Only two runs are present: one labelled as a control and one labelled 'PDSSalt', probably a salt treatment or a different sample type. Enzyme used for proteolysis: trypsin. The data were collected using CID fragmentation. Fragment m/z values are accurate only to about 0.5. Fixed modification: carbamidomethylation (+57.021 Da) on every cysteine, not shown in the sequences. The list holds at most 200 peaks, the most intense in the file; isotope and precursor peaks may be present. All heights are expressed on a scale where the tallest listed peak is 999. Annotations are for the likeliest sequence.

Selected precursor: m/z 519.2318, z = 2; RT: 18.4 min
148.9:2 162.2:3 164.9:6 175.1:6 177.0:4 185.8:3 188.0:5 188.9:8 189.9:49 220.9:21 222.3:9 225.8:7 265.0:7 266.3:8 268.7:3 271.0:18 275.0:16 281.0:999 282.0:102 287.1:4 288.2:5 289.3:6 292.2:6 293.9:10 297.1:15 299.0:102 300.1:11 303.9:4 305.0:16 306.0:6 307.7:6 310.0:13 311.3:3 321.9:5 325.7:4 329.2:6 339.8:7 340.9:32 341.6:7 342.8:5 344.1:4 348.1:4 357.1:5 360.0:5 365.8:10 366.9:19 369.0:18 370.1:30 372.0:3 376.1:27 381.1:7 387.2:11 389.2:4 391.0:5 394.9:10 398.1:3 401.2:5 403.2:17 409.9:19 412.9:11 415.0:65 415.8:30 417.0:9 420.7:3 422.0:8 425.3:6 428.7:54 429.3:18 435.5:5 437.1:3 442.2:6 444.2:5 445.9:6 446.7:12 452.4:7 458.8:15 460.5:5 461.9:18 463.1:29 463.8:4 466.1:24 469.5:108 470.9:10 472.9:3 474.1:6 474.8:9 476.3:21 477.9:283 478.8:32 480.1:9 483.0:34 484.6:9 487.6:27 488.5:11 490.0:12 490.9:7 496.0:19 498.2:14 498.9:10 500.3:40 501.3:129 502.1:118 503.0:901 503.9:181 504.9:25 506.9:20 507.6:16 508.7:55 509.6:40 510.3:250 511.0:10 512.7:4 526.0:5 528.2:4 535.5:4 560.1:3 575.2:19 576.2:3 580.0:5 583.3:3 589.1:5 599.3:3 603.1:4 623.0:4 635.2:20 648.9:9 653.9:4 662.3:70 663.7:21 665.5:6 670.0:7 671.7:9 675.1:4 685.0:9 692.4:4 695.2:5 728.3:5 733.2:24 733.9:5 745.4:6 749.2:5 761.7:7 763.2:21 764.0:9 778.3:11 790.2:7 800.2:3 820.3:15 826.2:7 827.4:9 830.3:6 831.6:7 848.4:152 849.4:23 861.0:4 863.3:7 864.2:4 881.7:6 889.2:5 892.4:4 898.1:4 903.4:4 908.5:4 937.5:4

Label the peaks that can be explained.
y8 662.3, y9 +A 733.2, y10 +D 848.4, b1 +(ac)-M(ox) 189.9, b3 +DA 376.1, b4 +S 463.1, b8 763.2, p-H2O²⁺ 510.3, b8 iso1 764.0, y10 iso1 849.4

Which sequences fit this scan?
(ac)-M(ox)DASATGAGAK
Confidence: 99%

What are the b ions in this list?
b1, b3, b4 and b8.

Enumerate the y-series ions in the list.
y8, y9 and y10.

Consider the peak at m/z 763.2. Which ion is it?
That peak, m/z 763.2, is b8: the first 8 residues (MDASATGA), charge 1+.